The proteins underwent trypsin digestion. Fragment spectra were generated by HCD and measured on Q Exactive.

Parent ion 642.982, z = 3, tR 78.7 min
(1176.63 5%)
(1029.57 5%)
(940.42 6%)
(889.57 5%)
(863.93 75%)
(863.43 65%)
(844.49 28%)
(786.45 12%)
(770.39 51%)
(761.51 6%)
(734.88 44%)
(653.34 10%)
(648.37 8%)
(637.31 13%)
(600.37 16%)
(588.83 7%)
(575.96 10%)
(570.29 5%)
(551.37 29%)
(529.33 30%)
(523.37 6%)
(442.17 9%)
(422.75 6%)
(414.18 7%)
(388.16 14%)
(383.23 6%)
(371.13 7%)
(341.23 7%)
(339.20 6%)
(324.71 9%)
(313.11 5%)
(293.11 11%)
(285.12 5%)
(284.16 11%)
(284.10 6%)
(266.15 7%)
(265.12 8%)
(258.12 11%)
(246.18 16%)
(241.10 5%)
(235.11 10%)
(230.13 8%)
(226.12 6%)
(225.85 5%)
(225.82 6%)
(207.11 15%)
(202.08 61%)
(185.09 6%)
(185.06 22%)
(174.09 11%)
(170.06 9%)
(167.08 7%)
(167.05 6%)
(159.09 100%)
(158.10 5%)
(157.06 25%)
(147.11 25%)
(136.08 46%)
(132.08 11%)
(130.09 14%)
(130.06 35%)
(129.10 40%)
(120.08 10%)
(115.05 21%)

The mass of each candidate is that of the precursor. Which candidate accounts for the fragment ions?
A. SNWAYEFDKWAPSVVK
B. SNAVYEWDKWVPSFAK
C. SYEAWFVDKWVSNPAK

Candidate A. Count the b and y ions that match: 14 for A, 4 for B and 1 for C.

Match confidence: secure
What each peak is: F immonium = 120.08 | y1-H2O = 129.10 | y1-NH3 = 130.09 | Y immonium = 136.08 | y1 = 147.11 | W immonium = 159.09 | a2 = 174.09 | b2-NH3 = 185.06 | b2 = 202.08 | internal AY-CO = 207.11 | internal WA-CO = 230.13 | internal AY = 235.11 | y2 = 246.18 | internal WA = 258.12 | internal YE-CO = 265.12 | internal PSV-H2O = 266.15 | internal PSV = 284.16 | internal YE = 293.11 | internal PSVV = 383.23 | b3 = 388.16 | b4-NH3 = 442.17 | y5 = 529.33 | y14 3+ = 575.96 | y10 2+ = 588.83 | y6 = 600.37 | p-NH3 3+ = 637.31 | y11 2+ = 653.34 | y12 2+ = 734.88 | y13 2+ = 770.39 | y7 = 786.45 | y14 2+ = 863.43 | y14 2+ 13C = 863.93 | y9 = 1029.57 | y10 = 1176.63